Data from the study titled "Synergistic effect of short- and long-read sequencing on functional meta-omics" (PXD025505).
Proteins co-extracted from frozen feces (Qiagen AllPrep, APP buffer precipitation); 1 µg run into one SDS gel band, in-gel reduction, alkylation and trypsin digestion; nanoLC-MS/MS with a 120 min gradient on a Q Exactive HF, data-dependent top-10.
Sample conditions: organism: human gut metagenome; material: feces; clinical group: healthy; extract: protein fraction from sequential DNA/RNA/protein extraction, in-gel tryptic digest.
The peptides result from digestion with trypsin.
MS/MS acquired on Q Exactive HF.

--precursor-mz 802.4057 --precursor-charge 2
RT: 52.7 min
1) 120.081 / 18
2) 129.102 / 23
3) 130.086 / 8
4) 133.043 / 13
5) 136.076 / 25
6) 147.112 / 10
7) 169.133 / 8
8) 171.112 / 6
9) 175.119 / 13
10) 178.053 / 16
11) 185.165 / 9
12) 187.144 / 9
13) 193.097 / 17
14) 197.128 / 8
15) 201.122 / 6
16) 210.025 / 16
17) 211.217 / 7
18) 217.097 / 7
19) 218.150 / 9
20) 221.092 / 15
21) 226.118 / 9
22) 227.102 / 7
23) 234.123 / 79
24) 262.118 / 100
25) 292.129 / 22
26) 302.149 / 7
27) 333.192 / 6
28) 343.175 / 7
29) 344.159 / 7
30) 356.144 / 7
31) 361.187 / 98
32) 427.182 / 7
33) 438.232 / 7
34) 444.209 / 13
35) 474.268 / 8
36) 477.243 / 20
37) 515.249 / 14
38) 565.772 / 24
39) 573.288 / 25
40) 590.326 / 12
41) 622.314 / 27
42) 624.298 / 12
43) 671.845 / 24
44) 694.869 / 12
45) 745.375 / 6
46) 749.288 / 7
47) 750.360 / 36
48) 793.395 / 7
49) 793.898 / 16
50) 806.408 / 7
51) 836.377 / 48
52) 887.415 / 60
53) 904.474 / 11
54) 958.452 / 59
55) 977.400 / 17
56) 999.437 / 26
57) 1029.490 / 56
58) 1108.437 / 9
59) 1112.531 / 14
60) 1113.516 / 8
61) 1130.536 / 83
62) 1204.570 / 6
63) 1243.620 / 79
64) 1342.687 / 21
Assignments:
m/z 175.119: y1 +R
m/z 477.243: y4 +SNT
m/z 590.326: y5 +I
m/z 750.360: y6 +C[+57.0215]
m/z 887.415: y7 +H
m/z 444.209: y7^2+
m/z 958.452: y8 +A
m/z 1029.490: y9 +A
m/z 515.249: y9^2+
m/z 1130.536: y10 +T
m/z 565.772: y10^2+
m/z 1243.620: y11 +L
m/z 622.314: y11^2+
m/z 1342.687: y12 +V
m/z 671.845: y12^2+
m/z 745.375: y13^2+ +F
m/z 262.118: b2 +NF
m/z 361.187: b3 +V
m/z 474.268: b4 +L
m/z 1112.531: y10-H2O
m/z 1113.516: y10-NH3
m/z 343.175: b3-H2O
m/z 344.159: b3-NH3
m/z 234.123: a2
m/z 333.192: a3
m/z 793.395: p-H2O^2+
m/z 201.122: IS internal
m/z 120.081: Imm-F
m/z 133.043: Imm-C(cam)
Call: NFVLTAAHC[+57.0215]ISNTR
Confidence: 99%
Modified residues: carbamidomethylation on C9
Calculated monoisotopic mass: 1602.7937 Da
Mass error: +2.0 ppm